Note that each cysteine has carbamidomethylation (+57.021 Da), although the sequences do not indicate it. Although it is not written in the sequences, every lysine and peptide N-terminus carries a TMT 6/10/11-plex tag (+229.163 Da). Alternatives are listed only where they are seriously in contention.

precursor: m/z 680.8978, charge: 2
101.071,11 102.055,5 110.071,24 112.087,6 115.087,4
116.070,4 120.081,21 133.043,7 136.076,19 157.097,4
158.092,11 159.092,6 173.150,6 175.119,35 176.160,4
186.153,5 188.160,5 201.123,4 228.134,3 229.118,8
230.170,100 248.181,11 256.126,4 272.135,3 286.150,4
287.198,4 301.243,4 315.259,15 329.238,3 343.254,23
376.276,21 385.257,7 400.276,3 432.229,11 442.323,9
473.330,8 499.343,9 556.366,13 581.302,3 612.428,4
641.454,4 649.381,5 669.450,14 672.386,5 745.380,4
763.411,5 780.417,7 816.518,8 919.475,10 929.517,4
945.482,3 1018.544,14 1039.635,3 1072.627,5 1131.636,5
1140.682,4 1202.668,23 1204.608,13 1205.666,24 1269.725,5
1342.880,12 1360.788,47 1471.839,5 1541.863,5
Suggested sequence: LVNLFQQGGR 99%
Modifications: only the fixed ones | Formula: C58[13C]4H102N17[15N]O16 | Monoisotopic mass: 1359.7826 Da | Precursor error: -1.1 ppm | Explained intensity: 52% | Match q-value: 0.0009 | Protein's organism: Homo sapiens
What each peak is:
175.119 → y1
919.475 → y8
1018.544 → y9
343.254 → b1
442.323 → b2
556.366 → b3
669.450 → b4
816.518 → b5
1072.627 → b7
158.092 → y1-17
272.135 → y3-17
315.259 → a1
641.454 → a4
672.386 → parent-17^2+
1360.788 → parent
101.071 → imm Q
112.087 → imm R-17
120.081 → imm F
230.170 → tag ion

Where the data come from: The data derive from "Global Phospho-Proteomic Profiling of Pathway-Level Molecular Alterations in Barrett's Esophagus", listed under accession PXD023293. The sample was obtained from Homo sapiens. Experimental condition: material: esophageal biopsy; multiplexed: Barrett's esophagus, paired adjacent normal and non-Barrett's control biopsies. Enzyme used for proteolysis: trypsin. Instrument | Q Exactive HF-X. The peak lists were processed by MaxQuant, which moves fragments of known charge to their 1+ m/z.